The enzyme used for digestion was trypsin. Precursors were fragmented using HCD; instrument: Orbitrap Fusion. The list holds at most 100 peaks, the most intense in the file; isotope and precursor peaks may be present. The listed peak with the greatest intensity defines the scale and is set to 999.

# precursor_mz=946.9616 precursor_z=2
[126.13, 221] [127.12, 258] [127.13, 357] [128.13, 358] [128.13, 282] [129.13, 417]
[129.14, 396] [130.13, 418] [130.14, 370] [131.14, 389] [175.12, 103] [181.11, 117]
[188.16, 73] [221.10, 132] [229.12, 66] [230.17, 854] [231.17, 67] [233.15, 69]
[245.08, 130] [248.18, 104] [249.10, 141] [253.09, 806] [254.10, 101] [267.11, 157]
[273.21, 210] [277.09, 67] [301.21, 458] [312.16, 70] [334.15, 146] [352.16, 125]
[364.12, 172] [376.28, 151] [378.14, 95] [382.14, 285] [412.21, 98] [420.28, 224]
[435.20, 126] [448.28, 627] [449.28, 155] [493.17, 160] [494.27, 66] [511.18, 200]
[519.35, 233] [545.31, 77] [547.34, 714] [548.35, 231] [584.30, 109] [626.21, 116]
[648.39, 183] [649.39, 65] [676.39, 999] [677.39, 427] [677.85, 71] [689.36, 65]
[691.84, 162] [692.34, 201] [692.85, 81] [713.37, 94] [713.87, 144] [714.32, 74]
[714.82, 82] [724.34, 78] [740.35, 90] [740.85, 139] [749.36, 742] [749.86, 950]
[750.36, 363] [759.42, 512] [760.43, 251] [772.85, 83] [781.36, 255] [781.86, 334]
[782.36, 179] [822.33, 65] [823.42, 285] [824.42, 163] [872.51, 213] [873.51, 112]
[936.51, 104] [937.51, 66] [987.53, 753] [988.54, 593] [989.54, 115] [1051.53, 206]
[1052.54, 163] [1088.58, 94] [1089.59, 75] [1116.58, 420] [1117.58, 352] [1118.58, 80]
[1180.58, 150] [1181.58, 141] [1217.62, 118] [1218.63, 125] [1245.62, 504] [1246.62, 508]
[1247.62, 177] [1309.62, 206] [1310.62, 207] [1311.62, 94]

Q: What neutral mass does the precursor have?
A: Evaluating 2 × (m/z − 1.00728) gives 1891.909 Da.

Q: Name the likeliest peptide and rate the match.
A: (tmt)-AFVEM(ox)LDEEHDVTL (0.99)

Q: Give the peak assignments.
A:
mz,ion
676.39,b4
230.17,cleaved tag
987.53,b7-CH4SO
547.34,b3
448.28,b2
988.54,b7-CH4SO isotope
759.42,b5-CH4SO
1246.62,b9-CH4SO isotope
1245.62,b9-CH4SO
301.21,b1
677.39,b4 isotope
1116.58,b8-CH4SO
130.13,reporter
129.13,reporter
129.14,reporter
131.14,reporter
130.14,reporter
128.13,reporter
127.13,reporter
1117.58,b8-CH4SO isotope
781.86,b11²⁺ isotope
823.42,b5
382.14,internal EHD
128.13,reporter
127.12,reporter
781.36,b11²⁺
760.43,b5-CH4SO isotope
519.35,a3
548.35,b3 isotope
420.28,a2
126.13,reporter
872.51,b6-CH4SO
273.21,a1
1310.62,b9 isotope
1051.53,b7
1309.62,b9
511.18,internal DEEH
648.39,a4
782.36,b11²⁺ 2nd isotope
1247.62,b9-CH4SO 2nd isotope
364.12,internal EHD-H2O
824.42,b5 isotope
1052.54,b7 isotope
449.28,b2 isotope
1180.58,b8
1181.58,b8 isotope
352.16,internal HDV
989.54,b7-CH4SO 2nd isotope
873.51,b6-CH4SO isotope
584.30,y5
936.51,b6
1311.62,b9 2nd isotope
714.82,y12-H2O²⁺ isotope
1118.58,b8-CH4SO 2nd isotope
714.32,y12-H2O²⁺
233.15,y2
231.17,cleaved tag isotope
937.51,b6 isotope
649.39,a4 isotope

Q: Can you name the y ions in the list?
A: y2 and y5.

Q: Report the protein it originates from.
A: Endophilin B, isoform A (EndoB, Q8SYD9), residues 377 to 390.

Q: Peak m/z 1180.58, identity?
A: Ion b8 is the peak at m/z 1180.58: the first 8 residues (AFVEMLDE), charge 1+.